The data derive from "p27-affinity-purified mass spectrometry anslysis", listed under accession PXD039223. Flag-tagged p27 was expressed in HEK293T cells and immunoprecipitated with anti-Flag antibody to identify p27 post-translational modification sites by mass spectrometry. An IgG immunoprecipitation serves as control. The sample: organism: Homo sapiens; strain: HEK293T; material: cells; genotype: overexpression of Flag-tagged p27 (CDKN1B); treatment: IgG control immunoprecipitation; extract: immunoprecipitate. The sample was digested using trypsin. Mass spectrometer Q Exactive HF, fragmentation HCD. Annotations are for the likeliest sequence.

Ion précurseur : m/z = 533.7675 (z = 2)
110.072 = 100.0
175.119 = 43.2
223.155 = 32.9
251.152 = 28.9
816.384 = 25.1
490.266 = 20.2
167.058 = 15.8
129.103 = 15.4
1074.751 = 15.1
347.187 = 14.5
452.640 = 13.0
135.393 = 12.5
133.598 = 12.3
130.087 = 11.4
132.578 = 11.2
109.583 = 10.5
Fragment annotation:
imm. H: 110.072
y1: 175.119
a2: 223.155
b2: 251.152
b3-H2O: 347.187
y4: 490.266
y7: 816.384
Best match: HLNPDVTDR
Chance of being right: 90%
Molecular formula: C44H71N15O16
Calculated mass: 1065.5203 Da
Error: +0.1 ppm
Explained intensity: 69%
Cleavages seen: 3 of 8
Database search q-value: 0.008
Precursor neutral mass: 1065.520 Da
Order not shown by the fragments: H1-L2, N3-D5, V6-D8